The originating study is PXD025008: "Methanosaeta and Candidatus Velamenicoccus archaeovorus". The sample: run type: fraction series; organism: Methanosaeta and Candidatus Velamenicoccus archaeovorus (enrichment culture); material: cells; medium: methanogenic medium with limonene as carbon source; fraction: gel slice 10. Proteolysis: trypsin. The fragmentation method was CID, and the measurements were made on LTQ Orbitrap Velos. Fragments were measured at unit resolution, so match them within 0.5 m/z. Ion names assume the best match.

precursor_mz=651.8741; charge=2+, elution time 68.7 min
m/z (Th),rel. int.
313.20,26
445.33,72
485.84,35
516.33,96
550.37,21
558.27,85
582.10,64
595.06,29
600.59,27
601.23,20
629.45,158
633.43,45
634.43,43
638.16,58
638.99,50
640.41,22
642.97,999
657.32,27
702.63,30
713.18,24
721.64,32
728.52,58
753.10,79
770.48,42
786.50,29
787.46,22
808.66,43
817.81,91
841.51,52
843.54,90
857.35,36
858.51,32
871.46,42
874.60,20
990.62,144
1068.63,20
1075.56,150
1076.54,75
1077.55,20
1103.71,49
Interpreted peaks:
b3: 313.20
y5: 445.33
y6: 516.33
b5-NH3: 558.27
y7: 629.45
parent-H2O 2+: 642.97
b6-NH3: 657.32
y8: 728.52
b7-NH3: 770.48
b7: 787.46
b8-NH3: 841.51
y9: 843.54
b8: 858.51
y10: 990.62
b11-NH3: 1068.63
y11: 1103.71
Call: QAIFDVLAGAVAK
Match probability: 99%
Modifications: none
Intensity explained: 64%
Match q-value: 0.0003
Measured neutral mass: 1301.734 Da